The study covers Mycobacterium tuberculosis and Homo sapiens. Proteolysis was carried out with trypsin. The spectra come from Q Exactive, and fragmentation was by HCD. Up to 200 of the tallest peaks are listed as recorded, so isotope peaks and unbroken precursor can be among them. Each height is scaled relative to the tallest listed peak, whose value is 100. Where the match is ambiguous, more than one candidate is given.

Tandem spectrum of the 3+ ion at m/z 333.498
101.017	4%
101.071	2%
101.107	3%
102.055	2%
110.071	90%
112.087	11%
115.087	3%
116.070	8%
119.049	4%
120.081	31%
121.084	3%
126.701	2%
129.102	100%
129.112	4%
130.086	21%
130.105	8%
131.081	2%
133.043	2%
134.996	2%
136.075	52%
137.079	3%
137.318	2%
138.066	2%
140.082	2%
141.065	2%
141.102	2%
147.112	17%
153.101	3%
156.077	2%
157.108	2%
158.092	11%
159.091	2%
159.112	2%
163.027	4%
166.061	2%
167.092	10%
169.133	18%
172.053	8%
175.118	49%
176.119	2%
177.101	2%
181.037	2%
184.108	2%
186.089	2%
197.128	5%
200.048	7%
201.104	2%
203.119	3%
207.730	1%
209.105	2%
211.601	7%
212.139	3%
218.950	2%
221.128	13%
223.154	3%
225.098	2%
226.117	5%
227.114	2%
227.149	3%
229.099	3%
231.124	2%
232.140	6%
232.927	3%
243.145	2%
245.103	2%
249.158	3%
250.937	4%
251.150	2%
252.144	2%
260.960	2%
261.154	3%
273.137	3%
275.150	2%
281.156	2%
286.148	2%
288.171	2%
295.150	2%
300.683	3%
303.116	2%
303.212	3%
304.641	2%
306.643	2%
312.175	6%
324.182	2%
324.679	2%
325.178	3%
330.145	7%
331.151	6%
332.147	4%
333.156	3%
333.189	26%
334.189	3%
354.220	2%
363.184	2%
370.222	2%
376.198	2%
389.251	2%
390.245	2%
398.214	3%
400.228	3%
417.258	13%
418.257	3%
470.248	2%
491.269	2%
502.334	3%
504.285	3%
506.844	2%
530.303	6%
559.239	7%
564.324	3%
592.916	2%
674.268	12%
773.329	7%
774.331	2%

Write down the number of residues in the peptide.
A total of 8 residues.

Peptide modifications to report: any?
Yes. Present: carbamidomethylation on C5.

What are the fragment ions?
{"101.11": "a1", "110.07": "immonium H", "112.09": "immonium R-NH3", "129.11": "immonium R", "133.04": "immonium C(cam)", "157.11": "y1-H2O", "158.09": "y1-NH3", "175.12": "y1", "176.12": "y1 13C", "295.15": "y2-NH3", "312.18": "y2", "559.24": "y4", "674.27": "y5", "773.33": "y6", "774.33": "y6 13C"}

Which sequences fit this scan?
1. KPVDC[+57.0215]SHR (prob. 0.99)

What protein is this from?
Alpha-2-macroglobulin-like protein 1 (A2ML1, A8K2U0, Homo sapiens), residues 690 to 697.